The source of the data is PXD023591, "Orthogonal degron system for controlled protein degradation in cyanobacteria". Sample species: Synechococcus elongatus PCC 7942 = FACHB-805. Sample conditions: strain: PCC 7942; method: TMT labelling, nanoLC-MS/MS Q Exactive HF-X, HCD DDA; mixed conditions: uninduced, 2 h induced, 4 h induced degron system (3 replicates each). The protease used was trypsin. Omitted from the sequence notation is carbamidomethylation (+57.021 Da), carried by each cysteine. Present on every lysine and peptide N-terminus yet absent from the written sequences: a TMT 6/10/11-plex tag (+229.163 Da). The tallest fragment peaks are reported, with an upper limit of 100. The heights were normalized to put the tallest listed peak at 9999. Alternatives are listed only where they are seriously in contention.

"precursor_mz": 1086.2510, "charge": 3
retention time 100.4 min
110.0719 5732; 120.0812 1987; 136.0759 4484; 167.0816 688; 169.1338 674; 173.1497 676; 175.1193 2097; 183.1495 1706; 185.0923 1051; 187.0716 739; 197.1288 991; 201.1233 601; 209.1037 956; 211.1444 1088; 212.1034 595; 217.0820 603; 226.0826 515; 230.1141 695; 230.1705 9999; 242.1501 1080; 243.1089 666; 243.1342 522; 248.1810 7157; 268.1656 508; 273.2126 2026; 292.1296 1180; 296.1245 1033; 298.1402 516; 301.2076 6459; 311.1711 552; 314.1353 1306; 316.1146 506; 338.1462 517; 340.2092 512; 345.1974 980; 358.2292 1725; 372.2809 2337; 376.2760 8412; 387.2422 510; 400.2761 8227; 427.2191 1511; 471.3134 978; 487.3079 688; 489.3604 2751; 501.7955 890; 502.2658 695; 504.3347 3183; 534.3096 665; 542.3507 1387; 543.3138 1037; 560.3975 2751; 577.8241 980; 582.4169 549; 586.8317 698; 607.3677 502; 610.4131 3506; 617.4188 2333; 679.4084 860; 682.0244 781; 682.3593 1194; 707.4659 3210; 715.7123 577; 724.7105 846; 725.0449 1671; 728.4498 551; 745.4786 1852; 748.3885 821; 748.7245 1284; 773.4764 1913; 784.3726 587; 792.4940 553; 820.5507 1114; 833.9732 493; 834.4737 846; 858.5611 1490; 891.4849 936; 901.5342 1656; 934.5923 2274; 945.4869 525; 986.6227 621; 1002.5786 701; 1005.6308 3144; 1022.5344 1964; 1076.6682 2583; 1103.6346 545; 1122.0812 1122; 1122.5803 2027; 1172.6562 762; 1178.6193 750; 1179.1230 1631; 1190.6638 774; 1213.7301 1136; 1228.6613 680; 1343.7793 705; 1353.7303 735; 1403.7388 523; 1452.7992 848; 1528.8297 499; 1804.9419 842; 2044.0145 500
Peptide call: AVPIYQTTSYVFEDAEHAANLFALK
P(correct): 99%
Mods: only the fixed ones
Formula: C146[13C]8H232N32[15N]2O43
Error: +2.8 ppm
Explained intensity: 61%
Bonds covered: 20 of 24
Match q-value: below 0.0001
Order taken from the database: P3-I4, F12-E13, D14-E16
Fragment annotation: cleaved tag 230.1705, y(1) 376.2760, b(2) 400.2761, b(1) 301.2076, immonium H 110.0719, immonium Y 136.0759, b(4) 610.4131, y(4) 707.4659, y(7) 1005.6308, y(2) 489.3604, y(3) 560.3975, y(8) 1076.6682, a(2) 372.2809, y(6) 934.5923, a(1) 273.2126, immonium F 120.0812, b(5) 773.4764, a(5) 745.4786, int. PI-CO 183.1495, b(6) 901.5342, int. YQ 292.1296, y(9) 1213.7301, y(5) 820.5507, int. PI 211.1444, int. VP 197.1288, int. HA 209.1037, b(11) 1452.7992, y(14) 1804.9419, b(9) 1190.6638, b(9)-H2O 1172.6562, int. DA 187.0716, b(10) 1353.7303, b(7) 1002.5786, int. PIYQ 502.2658, int. QT 230.1141, int. VP-CO 169.1338, int. QT-H2O 212.1034, a(4) 582.4169, b(8) 1103.6346, int. AEH 338.1462, int. EDA 316.1146, y(9)++ 607.3677, b(16) 2044.0145, y(12) 1528.8297